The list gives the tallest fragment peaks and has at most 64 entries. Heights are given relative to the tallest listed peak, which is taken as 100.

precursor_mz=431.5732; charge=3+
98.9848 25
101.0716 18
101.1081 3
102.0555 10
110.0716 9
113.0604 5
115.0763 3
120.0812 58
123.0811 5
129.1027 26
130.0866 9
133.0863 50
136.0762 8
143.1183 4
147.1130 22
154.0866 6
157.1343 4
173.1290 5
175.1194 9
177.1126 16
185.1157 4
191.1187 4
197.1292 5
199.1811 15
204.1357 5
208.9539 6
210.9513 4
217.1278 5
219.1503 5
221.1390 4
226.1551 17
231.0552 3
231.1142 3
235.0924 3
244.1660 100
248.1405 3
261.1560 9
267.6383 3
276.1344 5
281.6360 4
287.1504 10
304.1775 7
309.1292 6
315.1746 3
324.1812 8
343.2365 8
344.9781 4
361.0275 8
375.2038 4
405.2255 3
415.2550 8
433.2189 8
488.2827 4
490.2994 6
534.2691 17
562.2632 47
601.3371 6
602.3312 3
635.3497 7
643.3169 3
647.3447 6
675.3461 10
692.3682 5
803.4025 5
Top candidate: FREELQFVPK - very high
Calculated mass: 1291.6925 Da
Error: +4.1 ppm
Share of listed intensity explained: 59%
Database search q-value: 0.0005
From protein: Putative TonB-dependent receptor (NITMOv2_0554, A0A0K2G7T3)
Ions assigned: imm. Q = 101.0716, imm. K = 101.1081, imm. E = 102.0555, imm. F = 120.0812, y1-H2O = 129.1027, y1-NH3 = 130.0866, y1 = 147.1130, int. VP = 197.1292, y2-H2O = 226.1551, y2 = 244.1660, int. QF-CO = 248.1405, int. QF = 276.1344, b4^2 = 281.6360, b2-NH3 = 287.1504, b2 = 304.1775, y3 = 343.2365, int. QFV = 375.2038, a3 = 405.2255, b3 = 433.2189, y4 = 490.2994, a4 = 534.2691, b4 = 562.2632, y5-NH3 = 601.3371, b5 = 675.3461, b6 = 803.4025

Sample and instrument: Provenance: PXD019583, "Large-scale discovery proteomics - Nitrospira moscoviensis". Sample source (organism): Nitrospira moscoviensis. Sample details: strain: M-1; genome: NZ_CP011801.1; material: cells; medium: NOB mineral salts medium with nitrite; setting: membrane bioreactor, steady state; extract: membrane protein fraction (DDM solubilised). Protein digestion was performed with trypsin. The instrument was Q Exactive.